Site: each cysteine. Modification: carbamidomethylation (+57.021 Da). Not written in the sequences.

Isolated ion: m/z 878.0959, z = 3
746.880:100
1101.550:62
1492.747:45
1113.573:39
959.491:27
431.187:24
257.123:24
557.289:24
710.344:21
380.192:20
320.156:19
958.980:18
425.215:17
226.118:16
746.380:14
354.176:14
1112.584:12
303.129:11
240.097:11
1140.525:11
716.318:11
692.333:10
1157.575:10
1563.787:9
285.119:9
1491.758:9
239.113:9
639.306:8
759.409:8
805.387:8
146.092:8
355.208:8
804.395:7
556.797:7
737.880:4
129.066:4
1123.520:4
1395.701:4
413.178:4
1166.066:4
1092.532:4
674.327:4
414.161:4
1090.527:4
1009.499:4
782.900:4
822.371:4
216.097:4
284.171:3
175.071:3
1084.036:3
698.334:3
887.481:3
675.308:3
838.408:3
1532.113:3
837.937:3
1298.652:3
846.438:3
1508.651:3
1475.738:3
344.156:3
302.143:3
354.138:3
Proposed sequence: SSQQPSTPQQAPPGQPQ[Deamidated]QGTFVAHK - 60%; SSQQPSTPQQAPPGQ[Deamidated]PQQGTFVAHK - 30%; SSQQPSTPQQAPPGQPQQ[Deamidated]GTFVAHK - 10%
Assignments for the leading candidate:
746.880:100 y14++
1101.550:62 y21++
1492.747:45 y14
1113.573:39 y10
959.491:27 ?
431.187:24 b4
257.123:24 internal QQ
557.289:24 y10++
710.344:21 ?
380.192:20 internal PPGQ
320.156:19 ?
958.980:18 y18++
425.215:17 internal PQQA
226.118:16 internal QP
746.380:14 ?
354.176:14 internal QQP
1112.584:12 ?
303.129:11 b3
240.097:11 ?
1140.525:11 b11
716.318:11 b7
692.333:10 ?
1157.575:10 ?
1563.787:9 y15
285.119:9 b3-H2O
1491.758:9 ?
239.113:9 ?
639.306:8 internal PSTPQQ
759.409:8 y7
805.387:8 ?
146.092:8 ?
355.208:8 y3
804.395:7 ?
556.797:7 ?
737.880:4 y14-H2O++
129.066:4 ?
1123.520:4 ?
1395.701:4 y13
413.178:4 b4-H2O
1166.066:4 ?
1092.532:4 y21-H2O++
674.327:4 ?
414.161:4 b4-NH3
1090.527:4 ?
1009.499:4 y19++
782.900:4 ?
822.371:4 ?
216.097:4 internal SQ
284.171:3 y2
175.071:3 b2
1084.036:3 ?
698.334:3 ?
887.481:3 y8
675.308:3 ?
838.408:3 ?
1532.113:3 ?
837.937:3 ?
1298.652:3 y12
846.438:3 ?
1508.651:3 ?
1475.738:3 y14-NH3
344.156:3 internal SQQ
302.143:3 ?
354.138:3 ?

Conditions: The sample originates from Homo sapiens. Enzymatic digestion was performed using trypsin. The data were collected using HCD fragmentation.